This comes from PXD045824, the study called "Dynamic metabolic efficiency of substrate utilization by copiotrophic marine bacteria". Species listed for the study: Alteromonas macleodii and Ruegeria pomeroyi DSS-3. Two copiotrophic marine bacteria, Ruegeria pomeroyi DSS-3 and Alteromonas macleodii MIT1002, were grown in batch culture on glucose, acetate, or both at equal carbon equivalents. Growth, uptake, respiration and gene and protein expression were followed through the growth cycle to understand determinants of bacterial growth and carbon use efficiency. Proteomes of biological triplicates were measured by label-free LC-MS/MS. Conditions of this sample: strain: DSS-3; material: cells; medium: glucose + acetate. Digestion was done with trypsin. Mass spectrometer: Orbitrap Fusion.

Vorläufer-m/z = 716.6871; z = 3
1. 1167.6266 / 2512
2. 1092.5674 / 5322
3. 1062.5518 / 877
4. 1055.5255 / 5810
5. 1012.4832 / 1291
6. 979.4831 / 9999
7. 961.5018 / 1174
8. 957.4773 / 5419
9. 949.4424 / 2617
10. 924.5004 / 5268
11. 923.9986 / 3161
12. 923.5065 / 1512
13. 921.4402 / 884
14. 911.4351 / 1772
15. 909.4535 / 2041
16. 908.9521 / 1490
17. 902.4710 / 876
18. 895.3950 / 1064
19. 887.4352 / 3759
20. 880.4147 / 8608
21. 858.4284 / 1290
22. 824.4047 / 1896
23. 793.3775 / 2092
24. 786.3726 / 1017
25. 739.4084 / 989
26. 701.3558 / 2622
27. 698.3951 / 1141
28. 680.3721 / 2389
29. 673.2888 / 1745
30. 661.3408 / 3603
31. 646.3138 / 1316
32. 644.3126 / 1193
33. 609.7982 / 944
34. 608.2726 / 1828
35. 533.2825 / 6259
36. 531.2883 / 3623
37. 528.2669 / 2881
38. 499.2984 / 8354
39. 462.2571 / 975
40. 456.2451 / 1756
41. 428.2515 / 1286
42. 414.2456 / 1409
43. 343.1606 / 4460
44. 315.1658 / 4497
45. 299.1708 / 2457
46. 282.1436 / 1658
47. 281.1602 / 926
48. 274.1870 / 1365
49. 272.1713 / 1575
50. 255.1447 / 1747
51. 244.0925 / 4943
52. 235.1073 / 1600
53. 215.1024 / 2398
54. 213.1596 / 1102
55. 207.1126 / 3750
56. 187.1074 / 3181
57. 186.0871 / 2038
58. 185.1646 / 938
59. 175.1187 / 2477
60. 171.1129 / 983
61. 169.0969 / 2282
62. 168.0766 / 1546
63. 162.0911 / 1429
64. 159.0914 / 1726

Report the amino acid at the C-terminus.
Arginine [R].

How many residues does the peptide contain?
Residue count: 19.

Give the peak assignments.
y1 (175.1187) | y2 (272.1713) | y5 (533.2825) | y6 (661.3408) | y7 (824.4047) | y8 (911.4351) | y9 (1012.4832) | y15^2 (858.4284) | y16^2 (908.9521) | y17^2 (957.4773) | b2 (235.1073) | y2-NH3 (255.1447) | y6-NH3 (644.3126) | a2 (207.1126) | internal-SPTG (343.1606) | y16^2+i (909.4535)

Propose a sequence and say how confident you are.
1. FSPTGDRVLYTSYQGGFPR | 99%
Likely also present: QGLPLTRPDPFPQNGLPAAR [z=3] - b2 (186.0871) | b3 (299.1708) | y4 (414.2456) | y7 (698.3951) | y9 (923.5065) | y11 (1167.6266)